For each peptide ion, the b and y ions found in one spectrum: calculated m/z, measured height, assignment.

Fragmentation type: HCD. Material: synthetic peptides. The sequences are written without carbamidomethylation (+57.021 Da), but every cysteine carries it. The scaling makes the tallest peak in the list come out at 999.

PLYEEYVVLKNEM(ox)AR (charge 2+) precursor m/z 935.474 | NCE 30
175.119=250 <y_1>
211.144=739 <b_2>
246.156=90 <y_2>
374.207=529 <b_3>
393.191=60 <y_3>
503.250=569 <b_4>
522.234=90 <y_4>
619.832=130 <y_10(2+)>
632.293=769 <b_5>
636.277=500 <y_5>
684.353=60 <y_11(2+)>
748.874=190 <y_12(2+)>
764.372=759 <y_6>
795.356=769 <b_6>
830.406=719 <y_13(2+)>
877.456=879 <y_7>
886.948=300 <y_14(2+)>
894.424=639 <b_7>
976.524=999 <y_8>
993.493=390 <b_8>
1075.593=559 <y_9>
1106.577=80 <b_9>
1238.656=450 <y_10>
1367.699=300 <y_11>
1496.741=220 <y_12>
1659.805=150 <y_13>

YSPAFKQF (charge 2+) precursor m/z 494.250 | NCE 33
166.086=200 <y_1>
251.103=240 <b_2>
294.145=130 <y_2>
369.203=999 <y_6(2+)>
412.719=40 <y_7(2+)>
422.240=200 <y_3>
569.308=250 <y_4>
640.345=270 <y_5>
737.398=390 <y_6>
822.414=20 <b_7>
824.430=60 <y_7>

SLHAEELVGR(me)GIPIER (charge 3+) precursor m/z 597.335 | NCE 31
175.119=82 <y_1>
201.123=27 <b_2>
338.182=192 <b_3>
409.219=27 <b_4>
456.275=27 <y_8(2+)>
505.809=14 <y_9(2+)>
514.298=55 <y_4>
538.262=14 <b_5>
562.351=55 <y_10(2+)>
582.312=14 <b_11(2+)>
626.872=96 <y_11(2+)>
627.382=55 <y_5>
638.854=27 <b_12(2+)>
684.404=27 <y_6>
691.394=383 <y_12(2+)>
726.912=999 <y_13(2+)>
795.442=328 <y_14(2+)>

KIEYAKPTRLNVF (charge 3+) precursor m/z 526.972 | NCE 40
166.086=610 <y_1>
242.186=55 <b_2>
265.155=55 <y_2>
371.229=83 <b_3>
423.745=28 <y_7(2+)>
534.292=55 <b_4>
605.329=83 <b_5>
648.383=55 <y_5>
657.880=111 <b_11(2+)>
749.430=111 <y_6>
846.483=999 <y_7>
974.578=55 <y_8>
1045.615=83 <y_9>

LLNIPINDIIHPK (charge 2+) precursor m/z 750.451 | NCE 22
227.175=59 <b_2>
244.166=118 <y_2>
341.218=735 <b_3>
381.224=59 <y_3>
454.302=441 <b_4>
523.803=147 <y_9(2+)>
580.345=59 <y_10(2+)>
637.367=176 <y_11(2+)>
693.909=29 <y_12(2+)>
1046.599=999 <y_9>
1159.683=29 <y_10>
1256.736=59 <b_11>
1273.726=29 <y_11>

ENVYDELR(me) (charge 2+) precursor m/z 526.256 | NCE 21
189.135=80 <y_1>
244.093=270 <b_2>
302.219=120 <y_2>
343.161=160 <b_3>
355.179=70 <y_5(2+)>
404.714=120 <y_6(2+)>
431.261=170 <y_3>
461.735=20 <y_7(2+)>
506.225=20 <b_4>
546.288=689 <y_4>
709.352=999 <y_5>
808.420=290 <y_6>
922.463=10 <y_7>

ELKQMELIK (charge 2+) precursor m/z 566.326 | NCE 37
147.113=999 <y_1>
243.134=150 <b_2>
260.197=410 <y_2>
371.229=30 <b_3>
373.281=200 <y_3>
381.215=20 <y_6(2+)>
445.262=240 <y_7(2+)>
499.287=70 <b_4>
501.804=50 <y_8(2+)>
502.324=180 <y_4>
630.328=310 <b_5>
633.364=370 <y_5>
759.371=70 <b_6>
761.423=390 <y_6>
872.455=50 <b_7>
889.518=240 <y_7>

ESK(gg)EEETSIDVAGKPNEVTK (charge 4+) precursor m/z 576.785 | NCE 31
147.113=80 <y_1>
217.082=30 <b_2>
248.160=150 <y_2>
344.187=30 <y_6(2+)>
347.229=50 <y_3>
408.235=30 <y_7(2+)>
436.745=120 <y_8(2+)>
459.220=30 <b_3>
472.264=509 <y_9(2+)>
521.798=350 <y_10(2+)>
579.312=999 <y_11(2+)>
588.262=30 <b_4>
590.314=20 <y_5>
635.854=300 <y_12(2+)>
679.370=340 <y_13(2+)>
687.367=759 <y_6>
696.687=20 <y_18(3+)>
717.305=30 <b_5>
729.894=240 <y_14(2+)>
794.415=70 <y_15(2+)>
815.462=40 <y_7>
846.348=40 <b_6>
858.936=20 <y_16(2+)>
872.484=310 <y_8>
943.521=310 <y_9>
947.395=20 <b_7>
1034.427=50 <b_8>
1042.589=60 <y_10>
1157.616=70 <y_11>

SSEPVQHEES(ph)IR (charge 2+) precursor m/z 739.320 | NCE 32
175.071=320 <b_2>
175.119=839 <y_1>
288.203=829 <y_2>
304.114=240 <b_3>
401.167=230 <b_4>
500.235=260 <b_5>
587.766=999 <y_9(2+)>
628.294=180 <b_6>
652.288=150 <y_10(2+)>
765.353=270 <b_7>
850.345=350 <y_6>
894.395=160 <b_8>
1023.438=120 <b_9>
1174.525=380 <y_9>

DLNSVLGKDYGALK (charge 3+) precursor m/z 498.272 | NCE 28
147.113=40 <y_1>
229.118=130 <b_2>
260.197=20 <y_2>
343.161=20 <b_3>
388.255=20 <y_4>
414.235=20 <b_8(2+)>
426.235=60 <y_8(2+)>
482.777=110 <y_9(2+)>
532.311=70 <y_10(2+)>
551.319=40 <y_5>
575.827=220 <y_11(2+)>
632.848=999 <y_12(2+)>
666.346=30 <y_6>
689.390=20 <y_13(2+)>
851.462=60 <y_8>
964.546=50 <y_9>